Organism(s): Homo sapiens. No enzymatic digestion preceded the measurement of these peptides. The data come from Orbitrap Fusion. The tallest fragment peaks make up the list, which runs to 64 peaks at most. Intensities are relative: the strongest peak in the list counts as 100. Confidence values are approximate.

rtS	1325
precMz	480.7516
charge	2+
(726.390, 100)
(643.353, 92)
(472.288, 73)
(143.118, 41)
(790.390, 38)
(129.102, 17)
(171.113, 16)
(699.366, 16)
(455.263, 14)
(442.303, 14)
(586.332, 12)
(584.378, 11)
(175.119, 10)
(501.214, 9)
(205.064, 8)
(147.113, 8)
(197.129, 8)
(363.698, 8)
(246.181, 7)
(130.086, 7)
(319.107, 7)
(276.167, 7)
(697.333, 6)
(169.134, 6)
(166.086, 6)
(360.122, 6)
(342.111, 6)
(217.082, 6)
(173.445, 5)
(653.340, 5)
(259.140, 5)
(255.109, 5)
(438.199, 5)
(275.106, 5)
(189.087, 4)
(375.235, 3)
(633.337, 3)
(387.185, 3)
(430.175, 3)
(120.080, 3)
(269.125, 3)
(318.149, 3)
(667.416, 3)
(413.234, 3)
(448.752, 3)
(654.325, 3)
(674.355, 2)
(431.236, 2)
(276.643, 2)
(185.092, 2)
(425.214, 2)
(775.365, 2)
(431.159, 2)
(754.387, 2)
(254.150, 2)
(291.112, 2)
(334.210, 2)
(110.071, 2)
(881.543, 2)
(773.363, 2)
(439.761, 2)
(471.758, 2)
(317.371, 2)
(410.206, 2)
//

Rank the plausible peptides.
#1 AVM[Oxidation]GNPVTR 0.99

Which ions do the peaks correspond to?
a2	143.118
PV-CO internal	169.134
b2	171.113
y1	175.119
PV internal	197.129
M[Oxidation]G internal	205.064
b3-CH4SO	254.150
y2-NH3	259.140
GNP internal	269.125
y2	276.167
b3	318.149
M[Oxidation]GN internal	319.107
y3	375.235
y7-NH3++	387.185
b5-CH4SO	425.214
parent-CH4SO++	448.752
y4-NH3	455.263
y4	472.288
y5	586.332
y6	643.353
y7-CH4SO	726.390
y7-NH3	773.363
y7	790.390

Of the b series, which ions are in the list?
b2 and b3.

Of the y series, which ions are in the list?
y1, y2, y3, y4, y5, y6 and y7.